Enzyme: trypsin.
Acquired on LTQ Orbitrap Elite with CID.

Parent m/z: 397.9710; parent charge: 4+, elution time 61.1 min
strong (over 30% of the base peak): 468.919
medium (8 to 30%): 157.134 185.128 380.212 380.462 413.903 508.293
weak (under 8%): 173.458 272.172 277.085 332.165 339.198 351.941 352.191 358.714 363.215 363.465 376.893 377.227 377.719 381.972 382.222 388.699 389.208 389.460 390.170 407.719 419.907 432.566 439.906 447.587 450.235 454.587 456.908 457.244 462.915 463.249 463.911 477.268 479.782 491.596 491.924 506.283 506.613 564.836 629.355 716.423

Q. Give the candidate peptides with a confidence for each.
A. ALM[Oxidation]ELGGGKPLPHPR (confidence 99%)

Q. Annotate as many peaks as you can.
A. 157.134 a(2), 185.128 b(2), 272.172 y(2), 277.085 internal M[Oxidation]E, 332.165 b(3), 339.198 y(10)+++, 351.941 y(13)++++, 352.191 y(13)++++ M+1, 358.714 y(6)++, 376.893 y(11)+++, 377.227 y(11)+++ M+1, 380.212 y(14)++++, 380.462 y(14)++++ M+1, 381.972 precursor-CH4SO++++, 382.222 precursor-CH4SO++++ M+1, 390.170 internal LM[Oxidation]E, 419.907 y(12)+++, 439.906 b(13)+++, 468.919 y(13)+++, 479.782 y(9)++, 506.283 y(4), 506.613 y(14)+++, 508.293 y(10)++, 564.836 y(11)++, 629.355 y(12)++, 716.423 y(6)